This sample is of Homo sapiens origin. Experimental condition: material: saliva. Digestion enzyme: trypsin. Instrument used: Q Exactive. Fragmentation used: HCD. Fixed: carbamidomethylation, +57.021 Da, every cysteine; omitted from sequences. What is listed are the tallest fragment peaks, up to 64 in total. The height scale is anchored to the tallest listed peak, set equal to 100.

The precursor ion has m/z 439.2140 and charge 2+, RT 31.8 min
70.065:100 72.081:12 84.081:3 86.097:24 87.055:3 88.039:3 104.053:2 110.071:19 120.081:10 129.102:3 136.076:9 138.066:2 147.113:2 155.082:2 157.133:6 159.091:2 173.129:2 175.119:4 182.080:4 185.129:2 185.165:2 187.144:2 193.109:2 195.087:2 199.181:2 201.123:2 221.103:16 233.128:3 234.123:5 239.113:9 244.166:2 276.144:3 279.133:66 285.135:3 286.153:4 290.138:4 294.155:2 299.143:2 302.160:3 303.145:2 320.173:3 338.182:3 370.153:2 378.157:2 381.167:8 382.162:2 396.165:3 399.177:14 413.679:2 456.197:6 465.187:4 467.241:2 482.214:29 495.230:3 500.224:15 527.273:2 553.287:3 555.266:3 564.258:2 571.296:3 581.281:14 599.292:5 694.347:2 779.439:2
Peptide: NFHTVPY
Est. probability: 0.85
Elemental formula: C42H56N10O11 | Precursor error: +0.5 ppm | Explained intensity: 73% | Backbone bonds with an ion: 4 of 6 | Source protein: Liver carboxylesterase 1 (CES1, P23141)
Interpreted peaks:
- y1, 182.080
- y2, 279.133
- b3, 399.177
- b4, 500.224
- b5, 599.292
- b3-18, 381.167
- b4-18, 482.214
- b5-18, 581.281
- a1, 87.055
- a2, 234.123
- a5, 571.296
- internal TV-28, 173.129
- internal TV, 201.123
- internal HT-18, 221.103
- internal HT, 239.113
- internal FH, 285.135
- internal HTV-18, 320.173
- internal HTV, 338.182
- Imm-P, 70.065
- Imm-V, 72.081
- Imm-H, 110.071
- Imm-F, 120.081
- Imm-Y, 136.076